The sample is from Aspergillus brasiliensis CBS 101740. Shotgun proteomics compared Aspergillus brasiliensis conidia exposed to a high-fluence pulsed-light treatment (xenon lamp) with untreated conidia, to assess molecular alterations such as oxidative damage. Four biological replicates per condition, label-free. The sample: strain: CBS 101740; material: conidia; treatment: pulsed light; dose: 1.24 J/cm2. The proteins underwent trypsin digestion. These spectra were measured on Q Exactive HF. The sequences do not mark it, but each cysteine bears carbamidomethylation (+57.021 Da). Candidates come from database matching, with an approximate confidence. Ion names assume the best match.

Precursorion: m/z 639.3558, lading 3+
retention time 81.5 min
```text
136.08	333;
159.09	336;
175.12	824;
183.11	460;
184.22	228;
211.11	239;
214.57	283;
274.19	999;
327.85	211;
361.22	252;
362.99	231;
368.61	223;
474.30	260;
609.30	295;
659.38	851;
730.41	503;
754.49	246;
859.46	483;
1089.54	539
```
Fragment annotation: 175.12 y1, 274.19 y2, 361.22 y3, 474.30 y4, 659.38 y6, 730.41 y7, 859.46 y8, 1089.54 y10
Suggested sequence: IGFPVVTITEEAGQLSVR
Assignment confidence: 90%
Mods: none
Calculated monoisotopic mass: 1915.0415 Da
Precursor error: +2.1 ppm
Share of listed intensity explained: 60%
Backbone bonds with an ion: 8 of 17
Species: Aspergillus brasiliensis
Stretches of unproven order: I1-I8, T9-E10, G13-Q14